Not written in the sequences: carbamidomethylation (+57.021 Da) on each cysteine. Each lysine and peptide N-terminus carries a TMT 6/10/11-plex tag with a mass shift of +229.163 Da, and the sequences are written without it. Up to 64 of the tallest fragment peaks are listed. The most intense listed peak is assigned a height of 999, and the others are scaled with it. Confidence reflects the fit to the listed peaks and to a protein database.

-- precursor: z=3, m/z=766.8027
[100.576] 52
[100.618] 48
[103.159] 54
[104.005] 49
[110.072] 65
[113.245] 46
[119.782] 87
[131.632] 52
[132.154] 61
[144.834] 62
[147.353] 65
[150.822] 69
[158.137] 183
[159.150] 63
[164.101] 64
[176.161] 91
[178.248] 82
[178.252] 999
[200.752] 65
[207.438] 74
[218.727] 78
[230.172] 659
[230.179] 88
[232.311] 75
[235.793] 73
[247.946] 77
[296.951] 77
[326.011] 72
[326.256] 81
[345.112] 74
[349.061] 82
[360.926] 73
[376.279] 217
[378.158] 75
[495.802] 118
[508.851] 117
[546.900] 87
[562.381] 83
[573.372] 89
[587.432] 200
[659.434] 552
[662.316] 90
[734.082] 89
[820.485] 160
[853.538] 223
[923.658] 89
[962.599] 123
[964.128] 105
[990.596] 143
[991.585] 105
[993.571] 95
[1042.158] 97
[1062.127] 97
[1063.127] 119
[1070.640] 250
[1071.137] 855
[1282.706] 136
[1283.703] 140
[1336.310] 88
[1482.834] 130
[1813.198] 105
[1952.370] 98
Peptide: KHEHYEKPSVK
Reliability: 0.99
Not ruled out: none found
PTMs: only the fixed ones
Molecular formula: C94[13C]16H176N22[15N]4O26
Precursor error: +8.5 ppm
Intensity explained: 35%
Cleavages seen: 8 of 10
Protein match: Small ribosomal subunit protein bS21 (rpsU, B8FUM7)
Species: Desulfitobacterium hafniense
Peak annotations:
376.279  y1
562.381  y3
659.434  y4
508.851  y5 2+
573.372  y6 2+
587.432  b1
853.538  b3
990.596  b4
495.802  b4 2+
1282.706  b6
820.485  b7 2+
962.599  a4
110.072  imm(H)
230.172  whole tag
1283.703  b6 13C

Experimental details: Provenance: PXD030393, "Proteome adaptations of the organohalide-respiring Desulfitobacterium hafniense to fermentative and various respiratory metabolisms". Biological source: Desulfitobacterium hafniense DCB-2. Conditions of this sample: strain: DCB-2; material: cells; extract: OFF-Gel peptide fraction; fraction: 11. The peptides result from digestion with trypsin. Fragment spectra were generated by HCD and measured on Orbitrap Fusion Lumos.